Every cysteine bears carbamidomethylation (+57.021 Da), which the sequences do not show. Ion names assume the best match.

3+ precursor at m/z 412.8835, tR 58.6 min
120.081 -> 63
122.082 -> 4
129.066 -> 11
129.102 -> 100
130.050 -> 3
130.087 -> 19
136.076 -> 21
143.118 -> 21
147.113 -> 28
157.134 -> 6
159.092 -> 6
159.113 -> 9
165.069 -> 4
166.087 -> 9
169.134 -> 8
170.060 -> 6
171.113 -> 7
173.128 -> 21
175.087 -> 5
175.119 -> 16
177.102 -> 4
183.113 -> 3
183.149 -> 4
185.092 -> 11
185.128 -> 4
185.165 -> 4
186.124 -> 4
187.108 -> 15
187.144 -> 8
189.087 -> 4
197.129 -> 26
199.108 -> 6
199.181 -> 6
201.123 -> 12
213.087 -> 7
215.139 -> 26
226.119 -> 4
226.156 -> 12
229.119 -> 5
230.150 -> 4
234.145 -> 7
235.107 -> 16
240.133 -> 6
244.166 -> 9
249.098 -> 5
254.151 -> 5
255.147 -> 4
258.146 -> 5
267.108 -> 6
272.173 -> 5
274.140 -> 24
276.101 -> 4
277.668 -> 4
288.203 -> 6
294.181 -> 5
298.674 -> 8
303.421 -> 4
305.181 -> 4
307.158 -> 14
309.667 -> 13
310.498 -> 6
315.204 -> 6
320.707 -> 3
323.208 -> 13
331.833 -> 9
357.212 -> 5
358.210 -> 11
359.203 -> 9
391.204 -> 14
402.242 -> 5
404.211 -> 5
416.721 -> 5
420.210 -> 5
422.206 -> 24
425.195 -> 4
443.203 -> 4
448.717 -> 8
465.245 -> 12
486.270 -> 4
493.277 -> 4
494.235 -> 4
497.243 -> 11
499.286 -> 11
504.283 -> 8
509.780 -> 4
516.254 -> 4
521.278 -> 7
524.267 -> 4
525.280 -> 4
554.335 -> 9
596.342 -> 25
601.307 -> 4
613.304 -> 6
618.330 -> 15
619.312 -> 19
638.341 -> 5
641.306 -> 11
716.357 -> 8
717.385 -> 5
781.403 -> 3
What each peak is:
147.113	y1
422.206	y3
521.278	y4
618.330	y5
309.667	y5++
391.204	b3
504.283	b4
619.312	b5
716.357	b6
129.102	y1-H2O
130.087	y1-NH3
258.146	y2-NH3
358.210	y3-CH4SO
554.335	y5-CH4SO
277.668	y5-CH4SO++
486.270	b4-H2O
601.307	b5-H2O
235.107	a2
357.212	KLD internal
120.081	imm. F
Proposed sequence: DFKLDPVM[+15.9949]QK
Match probability: 0.99
Mods: oxidation on M8
Chemical formula: C55H89N13O17S
Calculated monoisotopic mass: 1235.6220 Da
Explained intensity: 37%
Cleavages seen: 6 of 9
Protein match: Golgi apparatus protein 1 (GLG1, A0A2B4RWU0)
Neutral mass: 1235.629 Da
Order taken from the database: D1-K3, M8-Q9

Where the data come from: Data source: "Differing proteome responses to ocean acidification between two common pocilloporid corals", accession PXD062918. Sample source (organism): Stylophora pistillata. Experimental condition: material: whole body tissue; treatment: seawater pCO2 ~480 ppm (control); time: 62 days; medium: seawater at 28 C; method: Q Exactive HF, label-free. Enzyme used for proteolysis: trypsin. The experiment used HCD for fragmentation.